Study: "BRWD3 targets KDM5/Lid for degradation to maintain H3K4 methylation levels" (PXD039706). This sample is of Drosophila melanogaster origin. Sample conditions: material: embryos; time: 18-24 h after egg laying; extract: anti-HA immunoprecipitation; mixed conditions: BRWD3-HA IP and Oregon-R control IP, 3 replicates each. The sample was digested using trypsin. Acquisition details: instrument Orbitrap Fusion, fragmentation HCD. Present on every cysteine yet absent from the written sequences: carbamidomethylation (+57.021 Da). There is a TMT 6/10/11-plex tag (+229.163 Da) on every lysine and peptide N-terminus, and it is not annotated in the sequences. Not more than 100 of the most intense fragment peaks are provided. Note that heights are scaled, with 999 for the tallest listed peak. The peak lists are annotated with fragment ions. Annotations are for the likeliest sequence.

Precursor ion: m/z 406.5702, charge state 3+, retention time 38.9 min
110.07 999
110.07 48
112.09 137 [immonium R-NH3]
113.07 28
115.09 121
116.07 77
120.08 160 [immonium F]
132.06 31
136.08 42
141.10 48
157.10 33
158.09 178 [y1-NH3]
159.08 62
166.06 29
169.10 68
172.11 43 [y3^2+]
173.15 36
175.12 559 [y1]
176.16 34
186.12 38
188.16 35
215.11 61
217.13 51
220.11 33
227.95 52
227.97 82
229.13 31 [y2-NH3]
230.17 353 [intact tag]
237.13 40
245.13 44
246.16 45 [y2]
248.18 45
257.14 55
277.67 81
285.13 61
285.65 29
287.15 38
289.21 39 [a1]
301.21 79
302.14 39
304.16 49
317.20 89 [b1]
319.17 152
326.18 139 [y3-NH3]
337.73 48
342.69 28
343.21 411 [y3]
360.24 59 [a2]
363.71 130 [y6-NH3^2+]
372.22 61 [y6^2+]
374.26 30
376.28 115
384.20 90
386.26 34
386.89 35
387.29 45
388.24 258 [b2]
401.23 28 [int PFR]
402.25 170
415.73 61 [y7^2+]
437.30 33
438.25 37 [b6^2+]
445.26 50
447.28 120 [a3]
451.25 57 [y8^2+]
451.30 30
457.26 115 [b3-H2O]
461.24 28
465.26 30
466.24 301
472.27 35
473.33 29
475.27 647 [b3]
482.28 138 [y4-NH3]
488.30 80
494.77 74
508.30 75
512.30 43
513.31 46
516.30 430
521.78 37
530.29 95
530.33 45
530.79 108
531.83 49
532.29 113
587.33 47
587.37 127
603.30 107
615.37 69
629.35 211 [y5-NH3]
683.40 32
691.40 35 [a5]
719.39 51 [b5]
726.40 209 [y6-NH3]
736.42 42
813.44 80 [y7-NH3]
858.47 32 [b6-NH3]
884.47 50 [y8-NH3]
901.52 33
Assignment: SASPFRPAR (prob. 0.99)
Modifications: only the fixed ones; Formula: C51[13C]4H89N16[15N]O14; Monoisotopic mass: 1216.6879 Da; Cleavages seen: 7 of 8; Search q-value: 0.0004; Order not shown by the fragments: P4-F5